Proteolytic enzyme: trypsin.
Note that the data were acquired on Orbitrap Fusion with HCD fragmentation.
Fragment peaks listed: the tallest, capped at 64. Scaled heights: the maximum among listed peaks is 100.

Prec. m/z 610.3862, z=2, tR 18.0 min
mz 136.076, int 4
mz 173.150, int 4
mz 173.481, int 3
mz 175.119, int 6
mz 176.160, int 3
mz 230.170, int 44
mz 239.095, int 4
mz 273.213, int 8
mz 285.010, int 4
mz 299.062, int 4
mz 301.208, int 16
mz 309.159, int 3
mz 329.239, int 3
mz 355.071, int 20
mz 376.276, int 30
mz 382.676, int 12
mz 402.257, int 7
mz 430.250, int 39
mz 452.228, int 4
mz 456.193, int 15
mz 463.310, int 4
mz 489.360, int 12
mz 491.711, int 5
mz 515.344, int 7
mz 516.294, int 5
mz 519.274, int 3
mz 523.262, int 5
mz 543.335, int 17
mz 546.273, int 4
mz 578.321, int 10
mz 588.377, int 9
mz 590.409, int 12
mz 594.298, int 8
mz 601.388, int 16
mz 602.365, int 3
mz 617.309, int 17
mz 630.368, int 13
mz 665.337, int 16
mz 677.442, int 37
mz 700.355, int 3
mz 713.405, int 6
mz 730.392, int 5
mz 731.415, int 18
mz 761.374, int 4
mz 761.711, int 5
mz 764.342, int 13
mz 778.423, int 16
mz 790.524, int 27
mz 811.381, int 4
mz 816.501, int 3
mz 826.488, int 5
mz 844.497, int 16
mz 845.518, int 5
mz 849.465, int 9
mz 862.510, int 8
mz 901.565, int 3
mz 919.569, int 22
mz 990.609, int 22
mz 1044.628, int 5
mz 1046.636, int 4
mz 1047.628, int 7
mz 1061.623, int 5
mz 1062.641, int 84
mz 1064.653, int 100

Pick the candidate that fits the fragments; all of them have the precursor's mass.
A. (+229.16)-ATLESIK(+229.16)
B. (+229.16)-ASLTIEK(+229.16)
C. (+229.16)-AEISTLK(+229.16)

C - (+229.16)-AEISTLK(+229.16).

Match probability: 99%
Labelled peaks: 230.17 = cleaved tag | 430.25 = b2 | 677.44 = y4 | 376.28 = y1 | 790.52 = y5 | 919.57 = y6 | 731.42 = b5 | 543.34 = b3 | 844.50 = b6 | 301.21 = b1 | 601.39 = precursor-H2O^2 | 630.37 = b4 | 489.36 = y2 | 590.41 = y3 | 273.21 = a1 | 402.26 = a2 | 515.34 = a3 | 713.41 = b5-H2O | 826.49 = b6-H2O | 816.50 = a6 | 901.57 = y6-H2O